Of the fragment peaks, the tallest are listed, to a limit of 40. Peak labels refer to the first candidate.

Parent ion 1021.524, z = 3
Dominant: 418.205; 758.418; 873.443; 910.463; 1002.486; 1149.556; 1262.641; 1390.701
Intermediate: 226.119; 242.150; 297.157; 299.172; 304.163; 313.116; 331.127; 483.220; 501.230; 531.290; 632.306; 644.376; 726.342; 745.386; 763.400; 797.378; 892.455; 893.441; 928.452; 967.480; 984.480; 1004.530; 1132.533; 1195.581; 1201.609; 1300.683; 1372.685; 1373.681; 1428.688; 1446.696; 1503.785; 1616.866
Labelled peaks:
304.163	y(2) +ER
418.205	y(3) +N
531.290	y(4) +L
644.376	y(5) +L
758.418	y(6) +N
873.443	y(7) +D
1002.486	y(8) +E
1149.556	y(9) +F
1262.641	y(10) +I
1390.701	y(11) +Q
1503.785	y(12) +L
1616.866	y(13) +L
299.172	b(3) +GIQ
501.230	b(5) +SD
726.342	b(7) +PQ
797.378	b(8) +A
910.463	b(9) +L
967.480	b(10) +G
1446.696	b(15)
984.480	y(8)-H2O
1132.533	y(9)-NH3
1372.685	y(11)-H2O
1373.681	y(11)-NH3
483.220	b(5)-H2O
892.455	b(9)-H2O
893.441	b(9)-NH3
1428.688	b(15)-H2O
226.119	int. PQ
242.150	int. IQ
297.157	int. PQA
313.116	int. QSD-H2O
331.127	int. QSD
Top candidate: GIQSDPQALGSFSGTLLQIFEDNLLNER
Reliability: 99%
Modifications: none; Elemental formula: C134H212N36O46; Explained intensity: 91%; Bonds covered: 18 of 27; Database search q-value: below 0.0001; From protein: Tubulin-specific chaperone D (TBCD, Q9BTW9); Protein positions: 1011-1038; Taxon: Homo sapiens; Order not shown by the fragments: G1-Q3, S4-D5, P6-Q7, S11-T15, E27-R28

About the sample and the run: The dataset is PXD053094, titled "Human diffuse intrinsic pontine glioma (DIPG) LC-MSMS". Sample origin: Homo sapiens. Recorded for this sample: material: anti-Flag immunoprecipitate from whole-cell lysate; extract: Flag affinity pull-down, SDS-PAGE gel bands. Proteins were cut into peptides with trypsin. Spectra from Q Exactive HF, fragmentation method HCD.